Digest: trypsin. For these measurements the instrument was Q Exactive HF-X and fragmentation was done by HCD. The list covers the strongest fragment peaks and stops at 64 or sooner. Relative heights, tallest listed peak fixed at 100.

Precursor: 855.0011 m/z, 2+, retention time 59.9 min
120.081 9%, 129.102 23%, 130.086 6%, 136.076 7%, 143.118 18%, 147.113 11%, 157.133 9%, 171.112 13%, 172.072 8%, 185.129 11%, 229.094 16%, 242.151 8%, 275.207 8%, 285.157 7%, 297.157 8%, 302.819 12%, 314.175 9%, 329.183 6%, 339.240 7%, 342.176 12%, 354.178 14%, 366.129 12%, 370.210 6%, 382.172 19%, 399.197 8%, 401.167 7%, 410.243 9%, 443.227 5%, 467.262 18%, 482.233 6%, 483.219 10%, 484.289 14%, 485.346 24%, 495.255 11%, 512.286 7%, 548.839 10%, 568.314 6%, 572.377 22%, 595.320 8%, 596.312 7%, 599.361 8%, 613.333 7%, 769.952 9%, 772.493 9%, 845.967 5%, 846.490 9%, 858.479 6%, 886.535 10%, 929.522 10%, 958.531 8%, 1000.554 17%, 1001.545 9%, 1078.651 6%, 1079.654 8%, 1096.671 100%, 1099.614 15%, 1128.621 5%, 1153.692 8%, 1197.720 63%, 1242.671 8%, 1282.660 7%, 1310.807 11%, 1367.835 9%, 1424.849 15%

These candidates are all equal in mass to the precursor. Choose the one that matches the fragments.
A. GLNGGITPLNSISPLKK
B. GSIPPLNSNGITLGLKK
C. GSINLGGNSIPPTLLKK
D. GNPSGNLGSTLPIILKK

GLNGGITPLNSISPLKK, labeled A.

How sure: almost certain, 99%
Peak labels: {"y1-H2O": 129.10, "y1-NH3": 130.09, "a2": 143.12, "y1": 147.11, "b2": 171.11, "NG internal": 172.07, "NGG internal": 229.09, "y2": 275.21, "b3": 285.16, "GGIT internal": 329.18, "PLK internal": 339.24, "b4": 342.18, "b5-NH3": 382.17, "b5": 399.20, "a6": 484.29, "y4": 485.35, "b6-NH3": 495.26, "b6": 512.29, "y10++": 548.84, "y5": 572.38, "b7-H2O": 595.32, "b7-NH3": 596.31, "y11++": 599.36, "b7": 613.33, "y15++": 769.95, "y7": 772.49, "p-NH3++": 846.49, "y8": 886.54, "y10-H2O": 1078.65, "y10-NH3": 1079.65, "y10": 1096.67, "y11": 1197.72, "y12": 1310.81, "y13": 1367.84, "y14": 1424.85}
Another precursor seems to contribute: YSDMIVAAIQAEKNR/2 at m/z 854.94, with b3 366.13, y7 858.48, y8 929.52, y9 1000.55